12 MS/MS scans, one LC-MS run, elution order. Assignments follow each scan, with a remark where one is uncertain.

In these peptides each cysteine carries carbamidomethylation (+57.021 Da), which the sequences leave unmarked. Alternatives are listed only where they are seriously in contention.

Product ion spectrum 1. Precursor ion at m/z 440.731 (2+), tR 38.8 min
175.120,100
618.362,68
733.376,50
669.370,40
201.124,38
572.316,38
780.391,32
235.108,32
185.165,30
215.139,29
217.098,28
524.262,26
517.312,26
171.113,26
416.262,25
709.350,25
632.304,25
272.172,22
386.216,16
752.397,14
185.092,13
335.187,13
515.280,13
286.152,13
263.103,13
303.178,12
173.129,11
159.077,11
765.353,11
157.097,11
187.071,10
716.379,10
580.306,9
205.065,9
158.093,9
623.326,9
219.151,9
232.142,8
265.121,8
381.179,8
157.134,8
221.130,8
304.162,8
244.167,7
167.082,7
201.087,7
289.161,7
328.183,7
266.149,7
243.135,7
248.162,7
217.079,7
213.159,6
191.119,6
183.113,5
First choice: FDTTIQR (0.98)
Labelled peaks: 158.09 is y1-NH3, 175.12 is y1, 235.11 is a2, 263.10 is b2, 286.15 is y2-NH3, 303.18 is y2, 416.26 is y3, 517.31 is y4, 618.36 is y5

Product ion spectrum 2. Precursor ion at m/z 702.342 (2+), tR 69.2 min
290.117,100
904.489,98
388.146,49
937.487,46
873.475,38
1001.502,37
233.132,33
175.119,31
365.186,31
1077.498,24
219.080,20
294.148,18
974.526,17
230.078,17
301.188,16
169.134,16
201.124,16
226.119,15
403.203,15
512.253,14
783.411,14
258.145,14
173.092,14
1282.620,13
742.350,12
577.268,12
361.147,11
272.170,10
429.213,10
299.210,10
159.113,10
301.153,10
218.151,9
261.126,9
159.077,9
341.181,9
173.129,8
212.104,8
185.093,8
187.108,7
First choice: unknown

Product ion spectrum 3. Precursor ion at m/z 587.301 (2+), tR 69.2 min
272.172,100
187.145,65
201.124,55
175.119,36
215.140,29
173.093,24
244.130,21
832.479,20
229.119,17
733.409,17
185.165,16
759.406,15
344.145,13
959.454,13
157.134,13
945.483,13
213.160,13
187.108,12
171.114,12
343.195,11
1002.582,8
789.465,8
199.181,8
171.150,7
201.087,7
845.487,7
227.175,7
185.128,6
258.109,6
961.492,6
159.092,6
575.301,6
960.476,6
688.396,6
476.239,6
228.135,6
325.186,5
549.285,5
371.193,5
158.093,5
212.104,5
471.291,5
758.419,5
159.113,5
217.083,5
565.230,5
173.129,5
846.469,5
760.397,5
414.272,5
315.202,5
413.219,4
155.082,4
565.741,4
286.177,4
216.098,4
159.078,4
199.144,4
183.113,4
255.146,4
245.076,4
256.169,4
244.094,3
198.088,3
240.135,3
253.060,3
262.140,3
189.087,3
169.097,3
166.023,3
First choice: no reliable match
A peptide near this m/z would explain some peaks: TAAVVALTSVDK, 2+, precursor 587.84. Ions: 173.09 is b2, 244.13 is b3, 262.14 is y2, 343.20 is b4, 549.29 is y5, 733.41 is y7, 832.48 is y8, 1002.58 is y10

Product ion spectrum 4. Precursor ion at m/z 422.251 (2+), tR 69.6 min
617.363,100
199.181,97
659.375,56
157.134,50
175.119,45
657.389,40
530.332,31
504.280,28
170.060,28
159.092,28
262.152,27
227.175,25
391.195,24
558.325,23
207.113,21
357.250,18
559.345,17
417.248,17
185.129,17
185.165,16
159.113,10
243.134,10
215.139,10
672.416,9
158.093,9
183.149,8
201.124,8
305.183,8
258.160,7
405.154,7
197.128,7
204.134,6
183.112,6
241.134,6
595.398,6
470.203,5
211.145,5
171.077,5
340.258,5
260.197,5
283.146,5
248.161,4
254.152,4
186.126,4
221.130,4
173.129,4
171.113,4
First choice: unassigned

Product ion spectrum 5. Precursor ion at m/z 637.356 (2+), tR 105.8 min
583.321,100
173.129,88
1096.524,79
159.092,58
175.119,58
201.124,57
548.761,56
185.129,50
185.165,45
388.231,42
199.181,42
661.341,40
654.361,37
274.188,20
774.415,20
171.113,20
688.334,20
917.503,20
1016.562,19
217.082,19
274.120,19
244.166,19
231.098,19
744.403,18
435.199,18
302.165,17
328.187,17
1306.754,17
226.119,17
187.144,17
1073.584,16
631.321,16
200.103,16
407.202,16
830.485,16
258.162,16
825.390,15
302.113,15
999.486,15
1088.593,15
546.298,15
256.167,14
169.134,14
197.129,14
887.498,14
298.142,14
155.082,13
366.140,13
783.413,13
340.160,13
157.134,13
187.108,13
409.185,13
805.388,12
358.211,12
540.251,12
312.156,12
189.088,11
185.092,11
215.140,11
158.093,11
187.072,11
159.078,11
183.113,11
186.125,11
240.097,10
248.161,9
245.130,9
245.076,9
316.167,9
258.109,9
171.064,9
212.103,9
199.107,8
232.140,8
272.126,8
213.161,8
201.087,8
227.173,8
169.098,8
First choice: unknown

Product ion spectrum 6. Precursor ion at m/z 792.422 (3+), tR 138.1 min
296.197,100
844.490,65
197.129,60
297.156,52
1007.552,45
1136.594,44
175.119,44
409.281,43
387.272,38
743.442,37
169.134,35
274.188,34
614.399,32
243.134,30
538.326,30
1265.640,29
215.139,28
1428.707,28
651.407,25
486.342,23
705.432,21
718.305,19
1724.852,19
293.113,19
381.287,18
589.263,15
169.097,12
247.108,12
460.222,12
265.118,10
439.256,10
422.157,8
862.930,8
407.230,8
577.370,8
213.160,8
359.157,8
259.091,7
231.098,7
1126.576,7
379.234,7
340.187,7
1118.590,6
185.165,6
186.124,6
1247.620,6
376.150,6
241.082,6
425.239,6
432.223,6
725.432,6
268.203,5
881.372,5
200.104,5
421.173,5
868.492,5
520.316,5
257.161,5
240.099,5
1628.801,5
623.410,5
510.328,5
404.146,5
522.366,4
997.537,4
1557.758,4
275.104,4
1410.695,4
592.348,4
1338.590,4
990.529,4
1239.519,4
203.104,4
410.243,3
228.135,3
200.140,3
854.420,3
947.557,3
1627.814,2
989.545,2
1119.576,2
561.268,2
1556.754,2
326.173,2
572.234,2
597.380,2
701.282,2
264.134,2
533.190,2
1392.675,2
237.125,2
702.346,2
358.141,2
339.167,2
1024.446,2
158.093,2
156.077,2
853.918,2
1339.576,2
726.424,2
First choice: unknown

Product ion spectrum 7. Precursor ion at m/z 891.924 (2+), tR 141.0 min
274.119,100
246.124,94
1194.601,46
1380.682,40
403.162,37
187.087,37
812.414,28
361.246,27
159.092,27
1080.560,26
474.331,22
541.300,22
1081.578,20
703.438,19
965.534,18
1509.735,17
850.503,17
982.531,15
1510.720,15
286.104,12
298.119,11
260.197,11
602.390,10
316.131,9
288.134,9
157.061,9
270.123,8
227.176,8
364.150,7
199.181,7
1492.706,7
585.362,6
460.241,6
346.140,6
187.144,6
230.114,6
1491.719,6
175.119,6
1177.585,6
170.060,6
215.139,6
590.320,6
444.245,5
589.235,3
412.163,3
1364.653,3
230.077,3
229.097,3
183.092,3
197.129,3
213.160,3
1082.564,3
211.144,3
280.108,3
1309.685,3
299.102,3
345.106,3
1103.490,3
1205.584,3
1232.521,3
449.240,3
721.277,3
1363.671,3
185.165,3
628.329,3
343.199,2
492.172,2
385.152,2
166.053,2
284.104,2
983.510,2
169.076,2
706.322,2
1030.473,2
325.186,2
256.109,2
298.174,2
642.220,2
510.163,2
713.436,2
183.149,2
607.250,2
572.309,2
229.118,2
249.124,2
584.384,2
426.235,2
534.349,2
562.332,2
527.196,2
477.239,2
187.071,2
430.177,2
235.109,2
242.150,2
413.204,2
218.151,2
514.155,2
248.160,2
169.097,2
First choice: unassigned

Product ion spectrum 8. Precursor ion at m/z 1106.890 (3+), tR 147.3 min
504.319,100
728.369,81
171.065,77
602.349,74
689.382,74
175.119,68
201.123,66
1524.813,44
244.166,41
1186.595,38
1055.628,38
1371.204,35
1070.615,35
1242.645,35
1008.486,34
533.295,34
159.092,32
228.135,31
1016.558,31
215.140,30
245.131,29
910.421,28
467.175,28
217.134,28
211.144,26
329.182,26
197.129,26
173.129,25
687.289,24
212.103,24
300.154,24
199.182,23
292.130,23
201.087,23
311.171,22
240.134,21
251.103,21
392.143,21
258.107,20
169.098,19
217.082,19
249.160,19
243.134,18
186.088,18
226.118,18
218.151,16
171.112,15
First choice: unknown

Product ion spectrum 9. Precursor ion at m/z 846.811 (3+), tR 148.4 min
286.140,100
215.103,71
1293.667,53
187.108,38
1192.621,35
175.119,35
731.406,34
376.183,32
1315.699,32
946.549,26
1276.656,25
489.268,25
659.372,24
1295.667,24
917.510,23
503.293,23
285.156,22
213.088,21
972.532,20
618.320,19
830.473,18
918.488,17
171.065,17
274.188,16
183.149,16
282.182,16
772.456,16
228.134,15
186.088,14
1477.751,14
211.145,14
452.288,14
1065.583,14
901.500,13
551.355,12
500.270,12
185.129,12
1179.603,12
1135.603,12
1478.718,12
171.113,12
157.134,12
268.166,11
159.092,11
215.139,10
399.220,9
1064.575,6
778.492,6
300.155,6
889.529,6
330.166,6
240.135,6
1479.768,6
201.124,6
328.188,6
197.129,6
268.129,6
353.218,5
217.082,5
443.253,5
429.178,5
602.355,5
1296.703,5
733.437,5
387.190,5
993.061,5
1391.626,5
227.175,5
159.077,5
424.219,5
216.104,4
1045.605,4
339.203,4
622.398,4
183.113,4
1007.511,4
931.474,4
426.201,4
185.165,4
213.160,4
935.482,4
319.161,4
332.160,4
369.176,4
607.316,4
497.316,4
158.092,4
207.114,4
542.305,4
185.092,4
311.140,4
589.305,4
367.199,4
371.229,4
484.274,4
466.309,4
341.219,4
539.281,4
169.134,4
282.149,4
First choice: AVPLALGVLNISNPDFSVIDQLSR (0.90)
Labelled peaks: 158.09 is y1-NH3, 171.11 is b2, 175.12 is y1, 268.17 is b3, 452.29 is b5, 503.29 is y4, 618.32 is y5, 622.40 is b7, 731.41 is y6, 830.47 is y7, 917.51 is y8, 1064.58 is y9, 1179.60 is y10, 1276.66 is y11

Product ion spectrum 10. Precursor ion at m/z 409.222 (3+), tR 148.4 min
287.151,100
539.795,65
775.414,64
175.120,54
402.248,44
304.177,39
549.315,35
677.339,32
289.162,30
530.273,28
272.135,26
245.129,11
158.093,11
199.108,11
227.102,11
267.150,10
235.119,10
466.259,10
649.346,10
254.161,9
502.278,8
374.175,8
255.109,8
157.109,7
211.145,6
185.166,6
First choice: FFRPEFLNR (0.99)
Labelled peaks: 157.11 is y1-H2O, 158.09 is y1-NH3, 175.12 is y1, 199.11 is int(PE-CO), 227.10 is int(PE), 254.16 is int(RP), 267.15 is a2, 272.14 is y2-NH3, 289.16 is y2, 304.18 is int(FR), 374.18 is int(PEF), 402.25 is y3, 466.26 is y7^2+, 530.27 is int(FRPE), 539.80 is y8^2+, 549.32 is y4, 649.35 is a5, 677.34 is b5, 775.41 is y6

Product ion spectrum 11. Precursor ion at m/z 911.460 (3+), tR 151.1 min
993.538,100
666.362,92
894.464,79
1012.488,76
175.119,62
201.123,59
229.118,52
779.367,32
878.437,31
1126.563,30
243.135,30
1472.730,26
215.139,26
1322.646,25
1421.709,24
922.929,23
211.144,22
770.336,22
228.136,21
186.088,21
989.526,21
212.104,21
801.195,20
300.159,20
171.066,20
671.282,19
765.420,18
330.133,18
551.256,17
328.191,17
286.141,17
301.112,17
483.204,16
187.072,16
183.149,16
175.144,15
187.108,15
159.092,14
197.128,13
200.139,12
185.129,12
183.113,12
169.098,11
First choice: APEGGCVVEILGEVDDVVEVGSALYR (0.90)
Labelled peaks: 169.10 is b2, 175.12 is y1, 185.13 is int(AL), 187.07 is int(EG), 201.12 is int(VE-CO), 215.14 is int(EI-CO), 229.12 is int(VE), 243.14 is int(EI), 286.14 is int(GEV), 330.13 is int(VDD), 666.36 is y6, 671.28 is b7, 765.42 is y7, 770.34 is b8, 894.46 is y8, 993.54 is y9, 1012.49 is b10, 1322.65 is y12, 1421.71 is y13

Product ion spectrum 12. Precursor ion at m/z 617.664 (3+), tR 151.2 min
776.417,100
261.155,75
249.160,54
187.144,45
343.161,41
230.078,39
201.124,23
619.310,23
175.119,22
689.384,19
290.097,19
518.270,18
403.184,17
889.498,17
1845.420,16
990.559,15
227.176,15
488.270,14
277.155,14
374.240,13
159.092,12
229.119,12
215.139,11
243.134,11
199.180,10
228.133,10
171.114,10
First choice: YIDNLLETISSDLLNK (0.99)
Labelled peaks: 187.14 is int(TI-CO), 199.18 is int(LL-CO), 201.12 is int(IS), 215.14 is int(TI), 227.18 is int(LL), 228.13 is int(NL), 229.12 is int(ID), 230.08 is int(DN), 243.13 is int(LE), 249.16 is a2, 261.16 is y2, 277.16 is b2, 290.10 is int(SSD), 343.16 is int(IDN), 374.24 is y3, 403.18 is int(ISSD), 619.31 is b5, 689.38 is y6, 776.42 is y7, 889.50 is y8

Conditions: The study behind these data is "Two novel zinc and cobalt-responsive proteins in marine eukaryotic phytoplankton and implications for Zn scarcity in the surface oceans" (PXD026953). Log-phase biomass pooled from duplicate cultures; SDS/HEPES lysis, DTT/iodoacetamide, magnetic bead (SP3-like) cleanup, overnight trypsin digestion; reverse-phase LC-MS/MS on a Q Exactive, technical triplicate injections, spectral counting. Sample details: organism: Thalassiosira pseudonana; strain: CCMP1335; material: whole cells; treatment: cobalt added (no zinc); time: log phase; medium: EDTA-buffered trace metal seawater medium. The protease used was trypsin. MS used: Q Exactive.